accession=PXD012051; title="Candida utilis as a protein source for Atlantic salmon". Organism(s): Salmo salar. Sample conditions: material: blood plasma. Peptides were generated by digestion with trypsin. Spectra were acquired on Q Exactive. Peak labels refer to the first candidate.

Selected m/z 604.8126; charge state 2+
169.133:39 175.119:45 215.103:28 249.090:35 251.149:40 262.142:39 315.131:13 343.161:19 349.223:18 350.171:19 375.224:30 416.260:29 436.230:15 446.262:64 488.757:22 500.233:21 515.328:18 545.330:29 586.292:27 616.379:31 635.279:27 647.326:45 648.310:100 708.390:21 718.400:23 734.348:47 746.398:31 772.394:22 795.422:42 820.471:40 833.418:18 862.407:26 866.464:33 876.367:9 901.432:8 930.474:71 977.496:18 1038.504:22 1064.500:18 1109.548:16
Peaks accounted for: b2+ (215.103) | y2+ (262.142) | internal-DQA (315.131) | b3+ (343.161) | internal-SYV (350.171) | y3+ (375.224) | y4+ (446.262) | y9-H2O++ (488.757) | y5+ (545.330) | y6+ (708.390) | y7+ (795.422) | y8+ (866.464) | y9-NH3+ (977.496) | y10+ (1109.548)
First choice: VDQASYVALDK, probability 0.99
Share of listed intensity explained: 32%; Bond coverage: 9 of 10; Observed mass: 1207.611 Da; Peptide ends: one end was not made by the enzyme; Order not fixed by the main ion series: D10-K11